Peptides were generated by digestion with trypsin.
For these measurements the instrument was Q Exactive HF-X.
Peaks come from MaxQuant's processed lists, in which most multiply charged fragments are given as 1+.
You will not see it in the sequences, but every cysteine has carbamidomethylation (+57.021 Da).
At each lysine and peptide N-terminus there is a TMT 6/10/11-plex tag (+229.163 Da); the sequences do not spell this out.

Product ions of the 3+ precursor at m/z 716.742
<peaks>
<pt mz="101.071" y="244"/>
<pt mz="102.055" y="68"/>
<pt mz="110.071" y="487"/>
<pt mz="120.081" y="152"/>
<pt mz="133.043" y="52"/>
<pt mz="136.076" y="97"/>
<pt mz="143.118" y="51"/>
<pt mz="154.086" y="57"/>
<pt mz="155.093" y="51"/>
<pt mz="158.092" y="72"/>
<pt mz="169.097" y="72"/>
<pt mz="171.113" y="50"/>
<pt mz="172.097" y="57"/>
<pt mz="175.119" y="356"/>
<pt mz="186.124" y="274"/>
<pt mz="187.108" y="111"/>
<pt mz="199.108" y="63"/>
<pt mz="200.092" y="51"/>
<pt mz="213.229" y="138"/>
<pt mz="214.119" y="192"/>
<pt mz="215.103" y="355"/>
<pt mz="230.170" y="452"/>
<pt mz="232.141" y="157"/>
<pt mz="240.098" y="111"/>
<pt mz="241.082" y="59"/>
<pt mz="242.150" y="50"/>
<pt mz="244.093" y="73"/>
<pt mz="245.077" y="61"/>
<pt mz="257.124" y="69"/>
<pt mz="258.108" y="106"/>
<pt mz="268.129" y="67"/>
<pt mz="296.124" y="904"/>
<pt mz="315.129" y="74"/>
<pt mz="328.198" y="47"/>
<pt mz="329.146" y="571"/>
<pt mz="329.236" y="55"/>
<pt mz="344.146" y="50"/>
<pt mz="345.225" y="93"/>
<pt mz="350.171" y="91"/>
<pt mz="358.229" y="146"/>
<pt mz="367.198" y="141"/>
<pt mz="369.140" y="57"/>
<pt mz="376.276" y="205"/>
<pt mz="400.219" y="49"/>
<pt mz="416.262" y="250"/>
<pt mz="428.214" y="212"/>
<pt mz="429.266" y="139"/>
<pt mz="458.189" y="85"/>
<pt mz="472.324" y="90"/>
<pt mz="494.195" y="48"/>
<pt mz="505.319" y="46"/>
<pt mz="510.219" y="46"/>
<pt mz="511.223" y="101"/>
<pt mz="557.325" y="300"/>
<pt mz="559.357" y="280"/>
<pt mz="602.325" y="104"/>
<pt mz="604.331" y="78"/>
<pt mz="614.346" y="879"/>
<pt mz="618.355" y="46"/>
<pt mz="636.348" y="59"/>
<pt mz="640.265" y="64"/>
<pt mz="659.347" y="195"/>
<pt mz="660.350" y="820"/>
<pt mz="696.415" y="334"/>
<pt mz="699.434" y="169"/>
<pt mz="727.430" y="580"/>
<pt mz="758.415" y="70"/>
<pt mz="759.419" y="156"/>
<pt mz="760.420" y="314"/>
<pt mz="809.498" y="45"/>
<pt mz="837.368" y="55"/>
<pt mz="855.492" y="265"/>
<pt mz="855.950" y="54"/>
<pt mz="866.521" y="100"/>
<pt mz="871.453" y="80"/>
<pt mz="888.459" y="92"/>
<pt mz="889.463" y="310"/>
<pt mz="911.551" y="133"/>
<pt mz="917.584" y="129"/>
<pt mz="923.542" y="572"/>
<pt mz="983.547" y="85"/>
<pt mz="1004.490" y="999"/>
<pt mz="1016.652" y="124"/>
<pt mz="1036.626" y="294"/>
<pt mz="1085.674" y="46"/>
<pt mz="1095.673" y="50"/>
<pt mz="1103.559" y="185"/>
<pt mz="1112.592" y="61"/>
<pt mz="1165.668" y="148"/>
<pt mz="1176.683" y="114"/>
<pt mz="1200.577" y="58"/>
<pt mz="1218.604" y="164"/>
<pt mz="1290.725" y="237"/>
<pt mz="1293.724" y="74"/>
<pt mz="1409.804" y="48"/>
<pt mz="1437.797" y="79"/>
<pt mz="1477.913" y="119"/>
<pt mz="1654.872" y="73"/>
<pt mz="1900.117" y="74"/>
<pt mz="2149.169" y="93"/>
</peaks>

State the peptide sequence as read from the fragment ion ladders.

Precursor m/z 716.742 at 3+ works out to 2147.204 Da neutral mass.

From a start of water plus a proton (19.018), the y ions read from the C-terminal end:
y1 175.119: +156.101 = R
y ion 472.324: +297.205 = residues not identified by this step
y ion 559.357: +87.033 = S
y ion 696.415: +137.058 = H
y ion 809.498: +113.083 = L/I
y ion 866.521: +57.023 = G
y ion 923.542: +57.021 = G
y ion 1036.626: +113.084 = L/I
y ion 1165.668: +129.042 = E
y ion 1293.724: +128.056 = Q
Last y ion to MH+: 854.49 = residues not identified by this step

Reading the b ions from the N-terminus, with a proton (1.007) as the start:
b1 358.229: +357.222 = Q with the terminal +229.16
b2 429.266: +71.037 = A
b3 557.325: +128.059 = Q
b4 614.346: +57.021 = G
b5 727.430: +113.084 = L/I
b6 855.492: +128.062 = Q
b7 983.547: +128.055 = Q
b8 1112.592: +129.045 = E

What the steps support is QAQGLQQELGGLHS[297.205]R; they leave the rest open. L = Leu or Ile.

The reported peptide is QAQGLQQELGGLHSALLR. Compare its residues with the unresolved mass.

ALL accounts for the 297.205 gap (calc. 297.205).
Calculated mass 2147.201 Da; observed 2147.204 Da.

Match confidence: 99%
What each peak is: {"101.071": "Q immonium", "102.055": "E immonium", "110.071": "H immonium", "158.092": "y1-NH3", "175.119": "y1", "230.170": "tag ion", "257.124": "int(AQG)", "358.229": "b1", "428.214": "int(QELG)", "429.266": "b2", "472.324": "y4", "557.325": "b3", "559.357": "y5", "614.346": "b4", "696.415": "y6", "699.434": "a5", "727.430": "b5", "759.419": "y14-NH3++", "809.498": "y7", "855.492": "b6", "866.521": "y8", "923.542": "y9", "983.547": "b7", "1036.626": "y10", "1112.592": "b8", "1165.668": "y11", "1293.724": "y12"}